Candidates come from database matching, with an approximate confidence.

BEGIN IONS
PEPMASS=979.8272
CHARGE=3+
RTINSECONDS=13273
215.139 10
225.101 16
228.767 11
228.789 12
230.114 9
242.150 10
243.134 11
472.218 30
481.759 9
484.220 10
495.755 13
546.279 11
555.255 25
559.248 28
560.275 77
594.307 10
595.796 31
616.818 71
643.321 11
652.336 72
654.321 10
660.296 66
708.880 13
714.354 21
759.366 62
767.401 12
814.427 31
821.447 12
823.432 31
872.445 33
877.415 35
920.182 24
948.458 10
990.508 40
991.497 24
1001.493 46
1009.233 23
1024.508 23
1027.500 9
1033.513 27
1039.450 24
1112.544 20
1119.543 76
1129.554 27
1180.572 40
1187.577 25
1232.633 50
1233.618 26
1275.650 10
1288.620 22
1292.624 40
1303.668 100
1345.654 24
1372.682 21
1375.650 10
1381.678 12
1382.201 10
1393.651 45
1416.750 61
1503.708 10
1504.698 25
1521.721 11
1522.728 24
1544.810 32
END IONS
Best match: TEAQRGAYIELALQTYQEIVTSHSAAS (0.99)
Matched intensity: 74%; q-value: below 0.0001; Source protein: Small ribosomal subunit protein mS22 (Mrps22, Q9CXW2); Protein positions: 333-359; Measured neutral mass: 2936.460 Da; Order not fixed by the main ion series: T1-G6, H23-S27
What each peak is: 1303.67 [b12]; 560.28 [b10++]; 1119.54 [b10]; 652.34 [b12++]; 616.82 [b11++]; 660.30 [y7]; 759.37 [y8]; 1416.75 [b13]; 1232.63 [b11]; 1001.49 [y10]; 1393.65 [y13]; 1292.62 [y12]; 990.51 [b9]; 877.42 [b8]; 872.45 [y9]; 1544.81 [b14]; 814.43 [b15-H2O++]; 823.43 [b15++]; 472.22 [y5]; 559.25 [y6]; 1129.55 [y11]; 1033.51 [b18++]; 1233.62 [b22++]; 1504.70 [y14-NH3]; 1024.51 [b18-H2O++]; 1372.68 [b25-NH3++]; 714.35 [b7]; 225.10 [internal SH]; 495.76 [b9++]; 708.88 [b13++]; 1521.72 [y14]; 243.13 [internal IE]; 643.32 [b6]; 1375.65 [y13-H2O]; 1503.71 [y14-H2O]; 242.15 [internal LQ]; 215.14 [internal IE-CO]; 230.11 [y3-H2O]

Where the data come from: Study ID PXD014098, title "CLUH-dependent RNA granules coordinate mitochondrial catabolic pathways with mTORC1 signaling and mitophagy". The sample was obtained from Mus musculus. Digestion was done with trypsin. The fragmentation method was HCD, and the measurements were made on Q Exactive.